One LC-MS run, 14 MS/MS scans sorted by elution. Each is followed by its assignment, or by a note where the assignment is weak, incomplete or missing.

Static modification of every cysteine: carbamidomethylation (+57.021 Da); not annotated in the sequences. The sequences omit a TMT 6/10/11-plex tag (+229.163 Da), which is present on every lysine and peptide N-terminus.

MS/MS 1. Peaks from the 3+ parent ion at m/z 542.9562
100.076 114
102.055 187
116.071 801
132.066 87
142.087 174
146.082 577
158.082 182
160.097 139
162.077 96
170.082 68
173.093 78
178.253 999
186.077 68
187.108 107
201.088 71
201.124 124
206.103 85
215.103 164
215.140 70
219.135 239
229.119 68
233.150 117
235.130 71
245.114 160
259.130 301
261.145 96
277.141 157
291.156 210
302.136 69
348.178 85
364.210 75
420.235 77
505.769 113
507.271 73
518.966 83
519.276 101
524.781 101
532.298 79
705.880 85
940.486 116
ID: unknown

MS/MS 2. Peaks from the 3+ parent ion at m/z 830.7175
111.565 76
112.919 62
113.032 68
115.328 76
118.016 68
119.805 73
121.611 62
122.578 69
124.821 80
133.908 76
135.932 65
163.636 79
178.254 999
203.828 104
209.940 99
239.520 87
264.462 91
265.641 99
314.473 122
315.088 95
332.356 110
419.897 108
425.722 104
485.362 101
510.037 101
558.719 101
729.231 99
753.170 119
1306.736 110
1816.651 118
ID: no peptide assigned

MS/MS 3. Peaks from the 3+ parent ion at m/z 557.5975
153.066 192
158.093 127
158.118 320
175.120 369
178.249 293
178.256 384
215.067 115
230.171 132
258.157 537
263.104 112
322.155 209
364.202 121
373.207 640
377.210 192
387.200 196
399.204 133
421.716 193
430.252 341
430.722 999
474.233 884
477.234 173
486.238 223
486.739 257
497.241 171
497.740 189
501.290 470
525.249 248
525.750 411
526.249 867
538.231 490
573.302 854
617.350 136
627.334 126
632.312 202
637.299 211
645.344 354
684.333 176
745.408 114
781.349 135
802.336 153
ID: unidentified

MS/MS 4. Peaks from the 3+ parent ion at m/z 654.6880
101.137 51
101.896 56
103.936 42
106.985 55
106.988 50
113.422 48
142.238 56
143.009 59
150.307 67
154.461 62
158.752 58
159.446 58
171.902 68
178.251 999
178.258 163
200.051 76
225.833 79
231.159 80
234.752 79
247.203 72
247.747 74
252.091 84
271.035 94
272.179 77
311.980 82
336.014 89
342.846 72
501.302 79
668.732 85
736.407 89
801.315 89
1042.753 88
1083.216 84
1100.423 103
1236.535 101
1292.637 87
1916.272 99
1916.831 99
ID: not identified

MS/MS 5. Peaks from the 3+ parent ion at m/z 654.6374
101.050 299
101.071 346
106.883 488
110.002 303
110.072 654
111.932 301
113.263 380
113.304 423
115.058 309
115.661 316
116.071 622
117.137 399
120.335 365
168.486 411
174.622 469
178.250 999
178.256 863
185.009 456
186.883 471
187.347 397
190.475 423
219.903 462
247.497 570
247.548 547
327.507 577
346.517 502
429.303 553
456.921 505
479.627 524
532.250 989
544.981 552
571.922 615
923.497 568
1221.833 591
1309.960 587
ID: unknown

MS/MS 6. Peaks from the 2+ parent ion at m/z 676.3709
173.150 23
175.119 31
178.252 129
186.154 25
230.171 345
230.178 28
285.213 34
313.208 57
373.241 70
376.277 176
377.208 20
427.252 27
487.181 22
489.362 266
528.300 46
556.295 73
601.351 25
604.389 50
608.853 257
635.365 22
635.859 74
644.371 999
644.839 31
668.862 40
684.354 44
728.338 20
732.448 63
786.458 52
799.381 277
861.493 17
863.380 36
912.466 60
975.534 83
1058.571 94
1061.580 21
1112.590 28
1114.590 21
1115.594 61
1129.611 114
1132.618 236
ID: M[+15.9949]NNEELK - 70%
Peak assignments: 376.277 y1; 489.362 y2; 861.493 y5; 975.534 y6; 377.208 b1; 863.380 b5; 427.252 b2-CH4SO; 799.381 b5-CH4SO; 912.466 b6-CH4SO; 644.371 prec-CH4SO++; 230.171 whole tag

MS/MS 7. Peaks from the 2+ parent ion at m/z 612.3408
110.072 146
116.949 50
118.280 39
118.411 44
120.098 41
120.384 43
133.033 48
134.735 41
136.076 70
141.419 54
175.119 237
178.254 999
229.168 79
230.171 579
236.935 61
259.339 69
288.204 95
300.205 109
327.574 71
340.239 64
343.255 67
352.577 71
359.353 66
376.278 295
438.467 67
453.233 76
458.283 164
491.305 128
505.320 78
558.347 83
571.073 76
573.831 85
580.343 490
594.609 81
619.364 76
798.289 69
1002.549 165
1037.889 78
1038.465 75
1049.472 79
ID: IDM[+15.9949]GADK - 85%
Cleavages seen: 5 of 6; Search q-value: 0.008; Organism: Desulfitobacterium hafniense
Peak assignments: 376.278 y1; 491.305 y2; 619.364 y4; 343.255 b1; 458.283 b2; 580.343 prec-CH4SO++; 230.171 whole tag

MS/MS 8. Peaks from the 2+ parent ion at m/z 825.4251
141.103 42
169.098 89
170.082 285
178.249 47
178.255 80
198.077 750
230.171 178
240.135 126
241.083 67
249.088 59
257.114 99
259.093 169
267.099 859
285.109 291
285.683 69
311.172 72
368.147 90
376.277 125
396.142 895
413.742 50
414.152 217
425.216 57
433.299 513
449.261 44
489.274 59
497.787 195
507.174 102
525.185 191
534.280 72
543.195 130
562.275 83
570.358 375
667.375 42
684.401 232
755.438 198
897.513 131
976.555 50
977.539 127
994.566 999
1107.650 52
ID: no reliable match

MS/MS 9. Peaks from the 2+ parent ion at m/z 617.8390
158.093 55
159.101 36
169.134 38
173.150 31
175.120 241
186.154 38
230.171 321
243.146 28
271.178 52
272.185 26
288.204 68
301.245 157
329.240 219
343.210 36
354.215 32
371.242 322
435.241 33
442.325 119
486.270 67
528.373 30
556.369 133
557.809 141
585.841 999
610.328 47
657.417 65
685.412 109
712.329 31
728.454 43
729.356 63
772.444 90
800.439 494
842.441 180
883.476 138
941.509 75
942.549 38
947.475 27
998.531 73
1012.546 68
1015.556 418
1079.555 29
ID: VGM[+15.9949]DELGLR - 45%
Peak assignments: 175.120 y1; 288.204 y2; 329.240 b1; 947.475 b7; 158.093 y1-NH3; 271.178 y2-NH3; 842.441 y8-CH4SO; 883.476 b7-CH4SO; 301.245 a1; 585.841 prec-CH4SO++; 230.171 whole tag

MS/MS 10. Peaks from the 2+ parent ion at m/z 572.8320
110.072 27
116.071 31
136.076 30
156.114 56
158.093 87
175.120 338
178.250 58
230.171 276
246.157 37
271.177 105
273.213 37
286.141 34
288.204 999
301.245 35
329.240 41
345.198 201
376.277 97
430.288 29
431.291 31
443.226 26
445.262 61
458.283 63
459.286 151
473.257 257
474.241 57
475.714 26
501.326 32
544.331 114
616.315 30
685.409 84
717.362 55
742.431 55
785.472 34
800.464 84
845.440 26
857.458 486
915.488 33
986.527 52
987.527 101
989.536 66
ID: DQVLGDLR - 90%
Cleavages seen: 6 of 7; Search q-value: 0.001; Organism: Desulfitobacterium hafniense
Peak assignments: 175.120 y1; 288.204 y2; 800.464 y7; 345.198 b1; 473.257 b2; 685.409 b4; 742.431 b5; 857.458 b6; 158.093 y1-NH3; 271.177 y2-NH3; 443.226 y4-NH3; 445.262 a2; 544.331 a3; 286.141 int. LGD; 230.171 whole tag

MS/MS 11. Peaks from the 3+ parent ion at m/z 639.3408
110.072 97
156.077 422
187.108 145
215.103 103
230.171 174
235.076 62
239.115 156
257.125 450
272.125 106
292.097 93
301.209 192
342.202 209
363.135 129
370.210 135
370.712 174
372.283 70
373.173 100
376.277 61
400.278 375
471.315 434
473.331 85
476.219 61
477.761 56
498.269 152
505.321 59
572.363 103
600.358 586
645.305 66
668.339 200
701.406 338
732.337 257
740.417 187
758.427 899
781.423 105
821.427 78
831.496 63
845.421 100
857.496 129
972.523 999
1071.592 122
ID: AVYEEFETNVEK - 55%
Peak assignments: 376.277 y1; 505.321 y2; 301.209 b1; 400.278 b2; 821.427 b5; 701.406 y4-NH3; 668.339 y9-H2O++; 372.283 a2; 230.171 whole tag

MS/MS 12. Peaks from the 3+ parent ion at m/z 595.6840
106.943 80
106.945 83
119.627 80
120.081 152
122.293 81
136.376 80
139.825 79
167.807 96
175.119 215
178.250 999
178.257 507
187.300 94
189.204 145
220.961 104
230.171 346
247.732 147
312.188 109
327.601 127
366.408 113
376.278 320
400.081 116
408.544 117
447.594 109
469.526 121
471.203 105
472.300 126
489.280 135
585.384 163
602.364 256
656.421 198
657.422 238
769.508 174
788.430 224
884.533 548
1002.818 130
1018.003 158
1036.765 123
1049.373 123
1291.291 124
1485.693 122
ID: IELALDIGEIVAGSR - 99%
Cleavages seen: 9 of 14; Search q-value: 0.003; Organism: Desulfitobacterium hafniense
Peak assignments: 175.119 y1; 489.280 y5; 602.364 y6; 788.430 y8; 472.300 b2; 585.384 b3; 656.421 b4; 769.508 b5; 884.533 b6; 230.171 whole tag

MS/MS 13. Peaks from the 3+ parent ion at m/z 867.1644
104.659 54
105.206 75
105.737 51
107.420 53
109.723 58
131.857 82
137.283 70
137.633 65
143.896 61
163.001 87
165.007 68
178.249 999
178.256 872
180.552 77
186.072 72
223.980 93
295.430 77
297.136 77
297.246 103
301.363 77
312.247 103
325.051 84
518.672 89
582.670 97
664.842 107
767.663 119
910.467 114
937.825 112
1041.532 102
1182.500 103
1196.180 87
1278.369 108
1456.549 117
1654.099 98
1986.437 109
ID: none found

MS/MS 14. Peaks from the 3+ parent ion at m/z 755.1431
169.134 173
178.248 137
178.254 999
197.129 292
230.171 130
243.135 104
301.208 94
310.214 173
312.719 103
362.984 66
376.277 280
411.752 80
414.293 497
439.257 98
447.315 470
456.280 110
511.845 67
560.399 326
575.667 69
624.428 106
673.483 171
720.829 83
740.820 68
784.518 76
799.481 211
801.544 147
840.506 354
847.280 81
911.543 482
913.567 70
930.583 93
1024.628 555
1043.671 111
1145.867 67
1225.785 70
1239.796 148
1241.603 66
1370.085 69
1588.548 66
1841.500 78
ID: unidentified

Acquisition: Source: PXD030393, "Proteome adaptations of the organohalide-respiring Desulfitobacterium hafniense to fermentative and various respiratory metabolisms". Material from Desulfitobacterium hafniense DCB-2 was analysed. The sample: strain: DCB-2; material: cells; extract: OFF-Gel peptide fraction; fraction: 01. Protease used: trypsin. Spectra from Orbitrap Fusion Lumos, fragmentation method HCD.